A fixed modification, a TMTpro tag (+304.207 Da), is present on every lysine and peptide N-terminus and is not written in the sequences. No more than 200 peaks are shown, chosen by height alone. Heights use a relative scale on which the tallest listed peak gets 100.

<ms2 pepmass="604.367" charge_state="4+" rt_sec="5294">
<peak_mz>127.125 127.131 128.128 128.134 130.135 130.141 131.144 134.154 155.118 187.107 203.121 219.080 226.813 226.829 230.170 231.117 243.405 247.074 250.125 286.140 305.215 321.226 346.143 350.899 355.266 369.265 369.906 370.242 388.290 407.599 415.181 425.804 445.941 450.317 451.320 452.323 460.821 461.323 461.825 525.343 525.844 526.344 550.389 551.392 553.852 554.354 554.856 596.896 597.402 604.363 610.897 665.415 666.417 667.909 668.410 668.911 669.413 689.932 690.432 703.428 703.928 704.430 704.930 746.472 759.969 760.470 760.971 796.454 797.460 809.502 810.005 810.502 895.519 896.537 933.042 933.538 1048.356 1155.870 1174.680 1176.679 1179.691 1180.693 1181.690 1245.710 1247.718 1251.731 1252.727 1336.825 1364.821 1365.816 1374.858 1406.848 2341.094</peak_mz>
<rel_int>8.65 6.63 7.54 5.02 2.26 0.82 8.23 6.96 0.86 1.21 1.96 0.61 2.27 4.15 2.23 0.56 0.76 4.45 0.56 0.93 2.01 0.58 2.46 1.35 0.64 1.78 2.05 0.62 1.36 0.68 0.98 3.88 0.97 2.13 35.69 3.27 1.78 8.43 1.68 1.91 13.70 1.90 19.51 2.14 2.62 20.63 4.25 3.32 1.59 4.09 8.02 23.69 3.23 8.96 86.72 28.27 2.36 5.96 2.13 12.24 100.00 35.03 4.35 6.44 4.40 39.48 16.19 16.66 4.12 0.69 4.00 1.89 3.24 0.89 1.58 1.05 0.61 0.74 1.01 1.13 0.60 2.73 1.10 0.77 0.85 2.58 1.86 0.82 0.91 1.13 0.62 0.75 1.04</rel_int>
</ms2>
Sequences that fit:
1. KLAEGLDALVMDVK - very high, 99%
Calculated monoisotopic mass: 2413.4436 Da | Share of listed intensity explained: 85% | Backbone bonds with an ion: 13 of 13 | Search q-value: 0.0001 | Residues the ladder does not order: none
Assigned peaks:
ion	m/z
b8^2	703.93
b7^2	668.41
b9^2	760.47
y1	451.32
b8^2 iso1	704.43
b7^2 iso1	668.91
y3	665.42
b5^2	554.35
y2	550.39
y4	796.45
b9^2 iso1	760.97
b4^2	525.84
reporter ion	127.13
b3^2	461.32
reporter ion	131.14
b6^2	610.90
reporter ion	128.13
reporter ion	134.15
reporter ion	127.13
reporter ion	128.13
int(MD)	247.07
b8^2 iso2	704.93
b5^2 iso1	554.86
y4 iso1	797.46
b10^2	810.01
b2^2	425.80
y1 iso1	452.32
y5	895.52
y3 iso1	666.42
int(VMD)	346.14
b7^2 iso2	669.41
reporter ion	130.14
y2 iso1	551.39
tag ion	305.22
int(VM-CO)	203.12
b4^2 iso1	526.34
b10^2 iso1	810.50
b1^2	369.27
b3^2 iso1	461.83
b12^2	933.04
b12^2 iso1	933.54
int(EGLD)	415.18
int(GLD)	286.14
reporter ion	130.14
b8	1406.85
int(MD-CO)	219.08
int(VM)	231.12

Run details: The peptides come from proteins digested with trypsin. The spectra were recorded on Orbitrap Fusion Lumos.